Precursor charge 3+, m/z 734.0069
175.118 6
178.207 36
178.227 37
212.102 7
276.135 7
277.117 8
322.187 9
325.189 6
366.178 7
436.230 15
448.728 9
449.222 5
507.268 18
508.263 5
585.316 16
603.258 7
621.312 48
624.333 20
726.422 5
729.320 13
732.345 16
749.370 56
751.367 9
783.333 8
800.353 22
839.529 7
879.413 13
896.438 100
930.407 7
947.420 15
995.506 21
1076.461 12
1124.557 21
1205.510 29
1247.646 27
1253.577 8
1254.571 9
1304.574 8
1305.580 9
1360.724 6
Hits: {"DK[GG]NEQAFEEVFQNANFR": "99%"}
Cleavages seen: 12 of 16 | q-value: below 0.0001 | Source protein: Replication protein A 70 kDa DNA-binding subunit (RPA1, P27694) | Taxon: Homo sapiens | Measured neutral mass: 2198.999 Da | Order not fixed by the main ion series: D1-Q5
Peak assignments: y1 = 175.118, internal-FQ = 276.135, internal-FE = 277.117, y2 = 322.187, y3 = 436.230, y7++ = 448.728, y4 = 507.268, b9++ = 603.258, y5 = 621.312, b5 = 729.320, y6-NH3 = 732.345, y6 = 749.370, b6-NH3 = 783.333, b6 = 800.353, y7-NH3 = 879.413, y7 = 896.438, b7-NH3 = 930.407, b7 = 947.420, y8 = 995.506, b8 = 1076.461, y9 = 1124.557, b9 = 1205.510, y10 = 1253.577, y10 iso1 = 1254.571, b10 = 1304.574, b10 iso1 = 1305.580

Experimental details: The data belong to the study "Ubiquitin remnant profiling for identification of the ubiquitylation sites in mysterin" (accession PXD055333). Organism of origin: Homo sapiens. The sample: strain: HEK293T; material: cells; genotype: mysterin ATPase mutant (K2426A/K2775A) overexpression; extract: K-ε-GG ubiquitin remnant peptide enrichment. Digestion: trypsin. How were the spectra acquired? On Orbitrap Fusion Lumos, using HCD.